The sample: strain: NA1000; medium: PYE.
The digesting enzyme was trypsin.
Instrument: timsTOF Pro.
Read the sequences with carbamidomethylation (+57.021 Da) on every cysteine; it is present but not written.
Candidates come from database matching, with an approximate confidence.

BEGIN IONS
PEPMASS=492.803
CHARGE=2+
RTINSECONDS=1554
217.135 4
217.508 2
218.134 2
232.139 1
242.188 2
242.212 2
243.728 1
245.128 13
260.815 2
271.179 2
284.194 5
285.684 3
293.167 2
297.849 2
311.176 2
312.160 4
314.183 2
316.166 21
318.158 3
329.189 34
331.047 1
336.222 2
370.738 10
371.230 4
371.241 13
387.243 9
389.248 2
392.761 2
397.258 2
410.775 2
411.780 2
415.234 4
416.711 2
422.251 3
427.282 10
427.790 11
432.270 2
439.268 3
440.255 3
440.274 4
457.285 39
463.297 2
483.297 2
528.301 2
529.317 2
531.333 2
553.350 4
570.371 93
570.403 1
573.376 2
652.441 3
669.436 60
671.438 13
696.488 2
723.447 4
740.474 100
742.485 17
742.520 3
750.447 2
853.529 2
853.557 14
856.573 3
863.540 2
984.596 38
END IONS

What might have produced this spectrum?
MLAVLKPGR (prob. 99%)

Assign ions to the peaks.
y7 740.474
y5 570.371
y6 669.436
y4 457.285
prec 984.596
y3 329.189
b3 316.166
y8 853.557
b2 245.128
y7(2+) 370.738
y8(2+) 427.282
int(LAV) 284.194
b4 415.234
y3-NH3 312.160
y7-NH3 723.447
a2 217.135
y4-NH3 440.255
y5(2+) 285.684
y2 232.139